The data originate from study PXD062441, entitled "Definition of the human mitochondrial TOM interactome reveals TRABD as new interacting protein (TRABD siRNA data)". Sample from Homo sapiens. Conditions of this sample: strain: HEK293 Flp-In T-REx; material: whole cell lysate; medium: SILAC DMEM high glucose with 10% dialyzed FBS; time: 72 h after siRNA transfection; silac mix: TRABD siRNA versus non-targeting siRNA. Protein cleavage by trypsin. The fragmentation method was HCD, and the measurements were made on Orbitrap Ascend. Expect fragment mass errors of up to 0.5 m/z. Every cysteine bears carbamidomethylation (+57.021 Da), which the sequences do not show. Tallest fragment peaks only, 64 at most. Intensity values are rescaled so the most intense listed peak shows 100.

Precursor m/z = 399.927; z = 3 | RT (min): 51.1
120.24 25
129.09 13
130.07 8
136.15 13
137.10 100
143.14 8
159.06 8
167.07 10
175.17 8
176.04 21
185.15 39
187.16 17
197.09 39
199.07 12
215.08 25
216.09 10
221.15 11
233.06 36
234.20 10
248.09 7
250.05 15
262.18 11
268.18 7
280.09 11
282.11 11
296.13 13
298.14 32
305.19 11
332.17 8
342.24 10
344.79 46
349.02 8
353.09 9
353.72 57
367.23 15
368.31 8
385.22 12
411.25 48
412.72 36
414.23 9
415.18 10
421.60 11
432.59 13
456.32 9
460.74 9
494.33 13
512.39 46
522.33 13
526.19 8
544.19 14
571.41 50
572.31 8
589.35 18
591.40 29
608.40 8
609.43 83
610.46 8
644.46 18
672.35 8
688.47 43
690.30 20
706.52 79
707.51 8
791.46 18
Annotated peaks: [(167.07, "y(1)-H2O"), (185.15, "y(1)"), (215.08, "a(2)"), (298.14, "y(2)"), (305.19, "y(5)++"), (353.72, "y(6)++"), (411.25, "y(3)"), (494.33, "y(4)-H2O"), (512.39, "y(4)"), (589.35, "b(5)"), (609.43, "y(5)"), (610.46, "y(5) iso1"), (706.52, "y(6)"), (707.51, "y(6) iso1")]
Putative peptide: ELIK[Label:13C(6)15N(2)]PPTILR[Label:13C(6)15N(4)], probability 99%
PTMs: a heavy SILAC label on K4 and a heavy SILAC label on R10
Formula: C43[13C]12H98N8[15N]6O14
Cleavages seen: 6 of 9
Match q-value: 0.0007
Measured neutral mass: 1196.759 Da
Order taken from the database: E1-K4